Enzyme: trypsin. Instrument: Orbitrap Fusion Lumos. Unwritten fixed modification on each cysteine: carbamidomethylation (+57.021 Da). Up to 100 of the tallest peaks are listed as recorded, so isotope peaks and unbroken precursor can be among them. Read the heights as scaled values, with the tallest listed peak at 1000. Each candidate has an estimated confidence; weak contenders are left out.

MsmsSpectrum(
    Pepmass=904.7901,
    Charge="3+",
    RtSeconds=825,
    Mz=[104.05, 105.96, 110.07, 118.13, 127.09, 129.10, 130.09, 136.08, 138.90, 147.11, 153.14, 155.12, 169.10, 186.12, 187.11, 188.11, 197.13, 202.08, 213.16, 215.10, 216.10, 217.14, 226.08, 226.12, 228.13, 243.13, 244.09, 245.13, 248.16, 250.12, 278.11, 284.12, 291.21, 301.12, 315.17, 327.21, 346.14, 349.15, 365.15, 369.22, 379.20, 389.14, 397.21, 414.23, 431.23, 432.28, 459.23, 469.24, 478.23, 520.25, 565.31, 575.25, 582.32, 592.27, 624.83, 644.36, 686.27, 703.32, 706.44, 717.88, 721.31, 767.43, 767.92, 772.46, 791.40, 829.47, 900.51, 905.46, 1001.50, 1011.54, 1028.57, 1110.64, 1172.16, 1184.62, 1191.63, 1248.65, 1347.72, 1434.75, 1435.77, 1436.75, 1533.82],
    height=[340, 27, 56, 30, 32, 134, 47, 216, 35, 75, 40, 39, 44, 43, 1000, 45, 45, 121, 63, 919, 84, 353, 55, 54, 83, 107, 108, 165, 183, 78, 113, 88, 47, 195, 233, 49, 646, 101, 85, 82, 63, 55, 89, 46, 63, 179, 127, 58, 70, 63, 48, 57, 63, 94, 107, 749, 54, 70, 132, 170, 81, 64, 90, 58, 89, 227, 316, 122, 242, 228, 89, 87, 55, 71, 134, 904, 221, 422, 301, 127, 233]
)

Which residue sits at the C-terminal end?
Lysine, written K.

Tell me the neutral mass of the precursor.
It is 2711.348 Da, since (m/z − 1.00728) × 3 gives that value.

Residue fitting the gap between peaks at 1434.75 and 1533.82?
A difference of 99.07 is observed; it matches valine (V), residue mass 99.07.

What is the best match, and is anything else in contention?
1. DVMLENYSNLVSVGYQAGKPDALTK (very high, 99%)

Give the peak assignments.
ion	m/z
immonium M	104.05
y1-H2O+	129.10
y1-NH3+	130.09
immonium Y	136.08
y1+	147.11
int(GK)	186.12
a2+	187.11
a2+ isotope	188.11
int(SN)	202.08
int(LV)	213.16
b2+	215.10
b2+ isotope	216.10
int(ML-CO)	217.14
int(EN-H2O)	226.08
int(NL)	228.13
int(LE)	243.13
int(EN)	244.09
int(ML)	245.13
y2+	248.16
int(NY-CO)	250.12
int(NY)	278.11
int(PDA)	284.12
int(SNL)	315.17
b3+	346.14
int(GYQ)	349.15
int(NYS)	365.15
int(PDAL)	397.21
int(SNLV)	414.23
a4+	431.23
y4+	432.28
b4+	459.23
int(YSNL)	478.23
y12++	624.83
y6+	644.36
y14++	717.88
y7+	772.46
y8+	829.47
y9+	900.51
y10-NH3+	1011.54
y10+	1028.57
y11+	1191.63
y12+	1248.65
y13+	1347.72
y14+	1434.75
y15+	1533.82

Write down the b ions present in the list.
b2, b3 and b4.

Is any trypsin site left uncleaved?
Missed cleavages: none.